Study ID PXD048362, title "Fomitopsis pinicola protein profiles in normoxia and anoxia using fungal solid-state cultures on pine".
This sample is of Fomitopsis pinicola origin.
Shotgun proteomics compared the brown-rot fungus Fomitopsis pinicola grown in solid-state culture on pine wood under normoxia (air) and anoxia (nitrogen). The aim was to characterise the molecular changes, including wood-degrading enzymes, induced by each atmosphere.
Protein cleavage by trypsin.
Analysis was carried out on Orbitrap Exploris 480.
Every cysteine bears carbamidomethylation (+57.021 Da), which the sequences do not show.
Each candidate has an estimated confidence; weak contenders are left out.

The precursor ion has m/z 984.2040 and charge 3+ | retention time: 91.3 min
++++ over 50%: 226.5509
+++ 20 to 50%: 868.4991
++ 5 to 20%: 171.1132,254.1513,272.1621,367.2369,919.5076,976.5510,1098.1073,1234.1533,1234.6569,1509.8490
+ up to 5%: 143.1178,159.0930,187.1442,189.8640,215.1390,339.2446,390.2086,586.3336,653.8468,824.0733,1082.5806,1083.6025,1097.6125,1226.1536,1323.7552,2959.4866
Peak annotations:
- a2, 143.1178
- imm W, 159.0930
- b2, 171.1132
- int IT-CO, 187.1442
- int IT, 215.1390
- b3-H2O, 254.1513
- b3, 272.1621
- b4-H2O, 367.2369
- y4, 390.2086
- y6, 586.3336
- y13-NH3++, 653.8468
- y9, 868.4991
- y18++, 919.5076
- y11, 1082.5806
- y21++, 1097.6125
- y21++ 13C, 1098.1073
- y24++, 1234.1533
- y24++ 13C, 1234.6569
- y13, 1323.7552
- y15, 1509.8490
Rank 1: GITIVGTDGWLSIQSVQIVDGPKPVGGTR - 0.90
Mods: none | Formula: C131H216N36O41 | Mass error: -0.7 ppm | Share of listed intensity explained: 51% | Cleavages seen: 11 of 28 | Protein: NAD-binding protein (FOMPIDRAFT_1041084, S8FUM8) | Observed mass: 2949.590 Da | Stretches of unproven order: G1-I2, I4-V5, G6-D8, G9-L11, S12-Q14, S15-V16, Q17-I18, V19-D20, G21-K23, P24-V25, G26-R29